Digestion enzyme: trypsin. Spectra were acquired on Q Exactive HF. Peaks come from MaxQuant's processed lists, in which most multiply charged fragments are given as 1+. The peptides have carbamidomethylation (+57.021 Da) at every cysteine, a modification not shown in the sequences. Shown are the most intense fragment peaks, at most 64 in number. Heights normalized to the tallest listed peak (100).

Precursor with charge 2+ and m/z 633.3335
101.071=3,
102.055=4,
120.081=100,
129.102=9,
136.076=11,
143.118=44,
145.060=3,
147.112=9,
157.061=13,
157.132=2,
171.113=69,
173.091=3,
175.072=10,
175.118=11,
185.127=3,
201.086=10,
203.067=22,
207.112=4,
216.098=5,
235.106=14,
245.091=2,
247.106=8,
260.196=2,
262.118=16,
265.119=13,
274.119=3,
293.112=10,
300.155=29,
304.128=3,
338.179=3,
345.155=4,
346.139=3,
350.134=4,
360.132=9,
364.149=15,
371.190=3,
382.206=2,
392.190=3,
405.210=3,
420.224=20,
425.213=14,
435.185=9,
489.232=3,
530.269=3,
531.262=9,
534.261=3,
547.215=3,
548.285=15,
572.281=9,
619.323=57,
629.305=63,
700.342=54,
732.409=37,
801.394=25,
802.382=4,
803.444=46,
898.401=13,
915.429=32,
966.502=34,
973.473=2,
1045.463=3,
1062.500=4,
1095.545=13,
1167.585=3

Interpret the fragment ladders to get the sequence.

For precursor m/z 633.3335 and charge 2+: neutral mass 1264.652 Da.

From the C-terminus, the y series, with water plus one proton (19.018) as its origin:
y1 147.112: +128.094 = K
y2 260.196: +113.084 = L/I
y3 420.224: +160.028 = C(+57.02)
y4 548.285: +128.061 = Q
y5 619.323: +71.038 = A
y6 732.409: +113.086 = L/I
y7 803.444: +71.035 = A
y8 966.502: +163.058 = Y
y9 1095.545: +129.043 = E
Step from the last y ion to MH+: 170.11 = possibly A + V, or G + L/I (order not shown)

b ladder as read from the N-terminus, with a proton (1.007) as the base:
b2 171.113: +170.106 = possibly A + V, or G + L/I (order not shown)
b3 300.155: +129.042 = E
b5 534.261: +234.106 = possibly A + Y, or F + S, or H + P (order not shown)

From these steps alone: (170.106 Da)EYALAQCLK. L = Leu or Ile.

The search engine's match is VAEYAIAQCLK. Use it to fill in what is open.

The gap of 170.106 is VA, calculated 170.106.
The peptide's calculated mass is 1264.649 Da.

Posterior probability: 99%
Assigned peaks:
- 171.113: b2+
- 619.323: y5+
- 803.444: y7+
- 143.118: a2+
- 732.409: y6+
- 966.502: y8+
- 300.155: b3+
- 420.224: y3+
- 364.149: internal AEY
- 548.285: y4+
- 235.106: internal YA
- 265.119: internal EY-CO
- 1095.545: y9+
- 136.076: imm. Y
- 293.112: internal EY
- 201.086: internal AE
- 129.102: y1-H2O+
- 435.185: internal AEYA
- 360.132: internal AQC
- 147.112: y1+
- 531.262: y4-NH3+
- 102.055: imm. E
- 207.112: internal YA-CO
- 274.119: internal CL
- 534.261: b5+
- 185.127: internal AI
- 173.091: internal AE-CO
- 101.071: imm. Q
- 346.139: internal AEY-H2O
- 157.132: internal AI-CO
- 260.196: y2+